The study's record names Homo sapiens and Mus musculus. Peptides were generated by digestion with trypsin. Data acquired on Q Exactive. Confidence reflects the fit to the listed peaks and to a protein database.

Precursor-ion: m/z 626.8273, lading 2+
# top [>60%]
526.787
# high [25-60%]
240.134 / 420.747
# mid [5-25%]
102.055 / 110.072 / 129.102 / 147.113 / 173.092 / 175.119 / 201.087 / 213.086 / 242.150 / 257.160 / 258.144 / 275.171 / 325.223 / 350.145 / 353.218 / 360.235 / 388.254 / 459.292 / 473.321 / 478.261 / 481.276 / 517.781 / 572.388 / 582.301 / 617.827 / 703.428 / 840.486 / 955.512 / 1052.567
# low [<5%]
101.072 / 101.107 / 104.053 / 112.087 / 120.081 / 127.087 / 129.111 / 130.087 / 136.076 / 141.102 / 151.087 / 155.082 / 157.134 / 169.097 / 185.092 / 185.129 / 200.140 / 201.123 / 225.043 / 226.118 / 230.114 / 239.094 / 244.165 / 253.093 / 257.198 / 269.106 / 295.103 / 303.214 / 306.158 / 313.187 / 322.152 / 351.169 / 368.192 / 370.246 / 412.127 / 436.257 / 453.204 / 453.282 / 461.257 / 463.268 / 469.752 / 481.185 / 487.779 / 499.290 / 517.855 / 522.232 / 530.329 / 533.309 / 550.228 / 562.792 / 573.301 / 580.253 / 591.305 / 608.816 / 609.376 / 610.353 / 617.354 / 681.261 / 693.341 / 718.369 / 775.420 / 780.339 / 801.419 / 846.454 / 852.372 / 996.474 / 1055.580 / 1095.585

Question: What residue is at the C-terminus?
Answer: Arginine, symbol R.

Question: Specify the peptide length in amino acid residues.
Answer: 11 residues in total.

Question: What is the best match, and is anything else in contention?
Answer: AEPDHMVLGKR [very high]

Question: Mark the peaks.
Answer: 175.119 y1, 303.214 y2, 360.235 y3, 473.321 y4, 572.388 y5, 703.428 y6, 840.486 y7, 420.747 y7(2+), 955.512 y8, 478.261 y8(2+), 1052.567 y9, 526.787 y9(2+), 591.305 y10(2+), 201.087 b2, 550.228 b5, 681.261 b6, 780.339 b7, 469.752 y8-17(2+), 517.781 y9-18(2+), 582.301 y10-18(2+), 173.092 a2, 522.232 a5, 617.827 p-18(2+), 185.092 internal PD-28, 213.086 internal PD, 253.093 internal DH, 269.106 internal HM, 350.145 internal PDH, 481.185 internal PDHM, 580.253 internal PDHMV, 693.341 internal PDHMVL, 101.107 imm. K, 102.055 imm. E, 104.053 imm. M, 110.072 imm. H, 112.087 imm. R-17

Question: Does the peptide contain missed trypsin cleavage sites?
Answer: 1: after K10.

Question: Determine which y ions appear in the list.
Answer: y1, y2, y3, y4, y5, y6, y7, y8, y9 and y10.